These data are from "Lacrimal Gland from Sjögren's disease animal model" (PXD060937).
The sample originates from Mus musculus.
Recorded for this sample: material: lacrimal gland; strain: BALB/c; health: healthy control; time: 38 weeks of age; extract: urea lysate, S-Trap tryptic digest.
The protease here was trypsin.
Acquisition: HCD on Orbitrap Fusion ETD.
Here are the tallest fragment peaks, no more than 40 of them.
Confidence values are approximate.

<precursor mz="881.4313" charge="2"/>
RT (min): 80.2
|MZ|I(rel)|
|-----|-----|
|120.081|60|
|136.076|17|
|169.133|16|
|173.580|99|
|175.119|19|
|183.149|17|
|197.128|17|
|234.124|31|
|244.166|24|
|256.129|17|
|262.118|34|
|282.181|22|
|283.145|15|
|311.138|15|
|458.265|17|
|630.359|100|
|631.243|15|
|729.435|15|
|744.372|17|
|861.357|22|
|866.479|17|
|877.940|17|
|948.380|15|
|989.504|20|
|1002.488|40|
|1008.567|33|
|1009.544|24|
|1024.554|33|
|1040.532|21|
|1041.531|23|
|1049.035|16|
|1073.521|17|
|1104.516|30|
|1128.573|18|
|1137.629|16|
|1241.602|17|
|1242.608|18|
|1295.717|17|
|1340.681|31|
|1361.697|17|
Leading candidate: APLAFASPPGC[Methylthio]MVMVPK
Probability correct: 0.60
Neutral mass: 1760.848 Da
Matched peaks:
Imm-F	120.081
y2	244.166
b3	282.181
y10	1104.516